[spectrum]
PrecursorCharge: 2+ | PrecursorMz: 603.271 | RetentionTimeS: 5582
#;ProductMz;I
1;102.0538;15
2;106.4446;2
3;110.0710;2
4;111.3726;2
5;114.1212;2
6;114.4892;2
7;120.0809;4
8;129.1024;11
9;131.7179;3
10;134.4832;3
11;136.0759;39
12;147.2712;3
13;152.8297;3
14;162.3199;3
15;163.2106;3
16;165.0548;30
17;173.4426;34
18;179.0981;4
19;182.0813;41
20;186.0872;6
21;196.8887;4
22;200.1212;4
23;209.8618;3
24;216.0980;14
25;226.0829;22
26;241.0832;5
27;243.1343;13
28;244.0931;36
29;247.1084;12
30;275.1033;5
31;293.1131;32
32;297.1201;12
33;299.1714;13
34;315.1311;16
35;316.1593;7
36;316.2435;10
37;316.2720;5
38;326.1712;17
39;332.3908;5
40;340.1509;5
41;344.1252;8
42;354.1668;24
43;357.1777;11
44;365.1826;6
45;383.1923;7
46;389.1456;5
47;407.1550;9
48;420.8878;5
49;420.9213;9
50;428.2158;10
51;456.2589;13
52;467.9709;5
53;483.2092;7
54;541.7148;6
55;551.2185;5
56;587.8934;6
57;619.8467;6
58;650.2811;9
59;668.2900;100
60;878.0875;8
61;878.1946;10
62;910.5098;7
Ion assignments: {"y1 +Y": 182.0813, "b2 +[Gln->pyro-Glu]-QE": 241.0832, "b3 +I": 354.1668, "b4 +E": 483.2092, "b6 +NA": 668.2900, "y2-H2O": 293.1131, "y3-H2O": 407.1550, "b6-H2O": 650.2811, "a3": 326.1712, "int ENA-H2O": 297.1201, "int NAI": 299.1714, "int ENA": 315.1311, "int IEN": 357.1777, "int IENA": 428.2158, "E immonium": 102.0538, "Y immonium": 136.0759}
Match: [Gln->pyro-Glu]-QEIENAINEY - near certain
PTMs: cyclisation to pyroglutamate on the N-terminus
Molecular formula: C52H76N12O21
Calculated monoisotopic mass: 1204.5248 Da
Protein match: FERM domain-containing protein 4B (FRMD4B, Q9Y2L6)
Taxon: Homo sapiens
Neutral mass: 1204.527 Da

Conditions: Species of origin: Homo sapiens. Peptides analyzed as is, no protease digest. Instrument: Orbitrap Fusion.